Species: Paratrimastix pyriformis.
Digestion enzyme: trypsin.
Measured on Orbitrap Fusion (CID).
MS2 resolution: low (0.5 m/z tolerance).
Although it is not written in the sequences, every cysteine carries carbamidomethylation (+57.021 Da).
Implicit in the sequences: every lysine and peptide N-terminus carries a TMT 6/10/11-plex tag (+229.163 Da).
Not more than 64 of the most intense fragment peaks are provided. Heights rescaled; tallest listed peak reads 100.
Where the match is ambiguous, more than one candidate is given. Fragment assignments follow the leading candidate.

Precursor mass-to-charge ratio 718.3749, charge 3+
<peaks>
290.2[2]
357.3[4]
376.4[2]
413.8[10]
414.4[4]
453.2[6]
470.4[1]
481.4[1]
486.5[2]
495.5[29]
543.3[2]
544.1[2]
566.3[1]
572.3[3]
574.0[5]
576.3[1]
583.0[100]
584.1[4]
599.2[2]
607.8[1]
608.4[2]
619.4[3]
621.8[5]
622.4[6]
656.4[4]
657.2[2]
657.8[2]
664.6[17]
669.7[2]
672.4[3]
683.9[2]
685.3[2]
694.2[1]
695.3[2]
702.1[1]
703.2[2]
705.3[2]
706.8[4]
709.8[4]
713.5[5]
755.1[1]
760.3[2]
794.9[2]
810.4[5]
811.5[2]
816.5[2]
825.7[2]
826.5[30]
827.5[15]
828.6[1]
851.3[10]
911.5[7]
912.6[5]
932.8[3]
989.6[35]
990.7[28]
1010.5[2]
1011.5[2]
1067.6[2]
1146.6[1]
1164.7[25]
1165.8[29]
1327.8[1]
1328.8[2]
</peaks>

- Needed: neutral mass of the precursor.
  Neutral mass: 2152.103 Da; formula: (m/z − 1.00728) × 3.

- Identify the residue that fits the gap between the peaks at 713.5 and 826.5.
  Between the peaks lies a gap of 113.0, matching leucine or isoleucine (L/I), for which the residue mass is 113.1.

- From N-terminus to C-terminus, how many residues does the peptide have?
  17 residues.

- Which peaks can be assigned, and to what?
    453.2 y3 +YDR
  810.4 y6 +DEI
  911.5 y7 +T
  1010.5 y8 +V
  1067.6 y9 +G
  1164.7 y10 +P
  583.0 y10^2+
  664.6 y11^2+ +Y
  543.3 b3 +QQG
  656.4 b4 +L
  713.5 b5 +G
  826.5 b6 +L
  413.8 b6^2+
  989.6 b7 +Y
  495.5 b7^2+
  572.3 b9^2+ +PG
  672.4 b11^2+ +VT
  851.3 b14^2+ +DEI
  932.8 b15^2+ +Y
  657.2 b4 M+1
  811.5 y6 M+1
  827.5 b6 M+1

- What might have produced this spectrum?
  QQGLGLYPGVTDEIYDR
Assignment confidence: 0.99